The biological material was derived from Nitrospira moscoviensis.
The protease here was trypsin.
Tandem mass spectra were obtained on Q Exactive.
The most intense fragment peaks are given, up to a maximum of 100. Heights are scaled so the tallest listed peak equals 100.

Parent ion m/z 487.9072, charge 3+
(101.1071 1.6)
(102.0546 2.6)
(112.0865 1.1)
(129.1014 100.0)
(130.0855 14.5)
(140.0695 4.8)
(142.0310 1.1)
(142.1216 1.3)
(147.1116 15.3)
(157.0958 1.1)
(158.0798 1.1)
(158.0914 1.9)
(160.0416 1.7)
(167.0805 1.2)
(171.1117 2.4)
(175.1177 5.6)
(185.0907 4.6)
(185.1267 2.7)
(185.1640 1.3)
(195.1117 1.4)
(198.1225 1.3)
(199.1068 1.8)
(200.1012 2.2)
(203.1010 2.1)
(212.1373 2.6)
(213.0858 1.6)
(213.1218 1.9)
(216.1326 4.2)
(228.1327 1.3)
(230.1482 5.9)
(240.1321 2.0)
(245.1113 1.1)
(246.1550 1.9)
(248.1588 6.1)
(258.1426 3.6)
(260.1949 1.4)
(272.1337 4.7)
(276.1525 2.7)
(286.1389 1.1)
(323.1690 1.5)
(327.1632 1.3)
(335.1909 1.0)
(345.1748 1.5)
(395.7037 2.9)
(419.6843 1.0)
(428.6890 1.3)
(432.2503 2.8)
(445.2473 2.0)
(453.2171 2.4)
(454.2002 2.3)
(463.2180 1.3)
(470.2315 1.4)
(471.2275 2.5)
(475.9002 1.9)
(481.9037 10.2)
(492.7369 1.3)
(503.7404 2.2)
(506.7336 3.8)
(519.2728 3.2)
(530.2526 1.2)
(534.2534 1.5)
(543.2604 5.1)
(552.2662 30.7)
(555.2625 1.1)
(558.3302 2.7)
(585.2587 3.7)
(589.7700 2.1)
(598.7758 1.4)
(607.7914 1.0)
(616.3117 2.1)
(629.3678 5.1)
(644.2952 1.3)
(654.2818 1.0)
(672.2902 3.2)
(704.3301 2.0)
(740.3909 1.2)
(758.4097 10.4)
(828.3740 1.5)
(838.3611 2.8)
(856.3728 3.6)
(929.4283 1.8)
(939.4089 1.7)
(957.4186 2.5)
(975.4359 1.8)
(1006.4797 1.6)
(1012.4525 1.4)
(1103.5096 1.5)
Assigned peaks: 147.11 = y1 +K, 248.16 = y2 +T, 335.19 = y3 +S, 519.27 = y5 +SP, 395.70 = y7^2 +RD, 453.22 = y8^2 +D, 1006.48 = y9 +T, 503.74 = y9^2, 552.27 = y10^2 +P, 616.31 = y11^2 +K, 129.10 = y1-H2O, 130.09 = y1-NH3, 230.15 = y2-H2O, 543.26 = y10-H2O^2, 213.09 = b2-H2O, 463.22 = b8-H2O^2, 1012.45 = b9-H2O, 506.73 = b9-H2O^2, 555.26 = b10-H2O^2, 598.78 = b11-H2O^2, 102.05 = a1, 203.10 = a2, 481.90 = precursor-H2O^3, 286.14 = int. PST, 470.23 = int. PTDR, 585.26 = int. PTDRD, 672.29 = int. PTDRDS, 101.11 = K immonium, 112.09 = R-NH3 immonium
Proposed sequence: ETKPTDRDSPSTK
Conf.: confident, 99%
Other contenders: -
PTMs: none
Chemical formula: C59H100N18O25
Error: -7.5 ppm
Intensity explained: 64%
Bond coverage: 9 of 12
Taxon: Nitrospira moscoviensis
Order not fixed by the main ion series: E1-T2, R7-D8, S9-P10